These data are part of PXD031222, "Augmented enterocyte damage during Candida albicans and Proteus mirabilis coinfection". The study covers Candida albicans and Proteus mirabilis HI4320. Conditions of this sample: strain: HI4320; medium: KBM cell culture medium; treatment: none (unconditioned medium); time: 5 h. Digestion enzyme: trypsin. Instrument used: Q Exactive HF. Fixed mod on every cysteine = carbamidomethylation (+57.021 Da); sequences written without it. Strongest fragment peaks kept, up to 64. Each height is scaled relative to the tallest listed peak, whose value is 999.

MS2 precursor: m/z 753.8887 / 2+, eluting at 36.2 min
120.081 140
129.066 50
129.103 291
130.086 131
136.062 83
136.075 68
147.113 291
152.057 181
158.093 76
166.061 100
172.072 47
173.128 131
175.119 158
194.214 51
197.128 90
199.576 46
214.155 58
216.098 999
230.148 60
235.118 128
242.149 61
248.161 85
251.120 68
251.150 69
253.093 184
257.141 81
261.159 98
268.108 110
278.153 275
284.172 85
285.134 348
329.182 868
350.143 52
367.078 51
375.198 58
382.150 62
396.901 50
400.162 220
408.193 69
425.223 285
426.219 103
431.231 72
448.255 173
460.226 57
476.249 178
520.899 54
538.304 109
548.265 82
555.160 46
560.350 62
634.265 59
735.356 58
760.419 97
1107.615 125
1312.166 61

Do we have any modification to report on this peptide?
Modifications to report: none.

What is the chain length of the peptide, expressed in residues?
Residues: 13.

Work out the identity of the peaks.
y_1 +K: 147.113
y_2 +T: 248.161
y_5 +GNE: 548.265
y_7 +LV: 760.419
y_10 +PHL: 1107.615
b_2 +FH: 285.134
b_3 +D: 400.162
y_1-H2O: 129.103
y_1-NH3: 130.086
y_2-H2O: 230.148
b_3-H2O: 382.150
a_2: 257.141
imm(F): 120.081

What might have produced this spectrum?
1) FHDPHLLVGNETK, high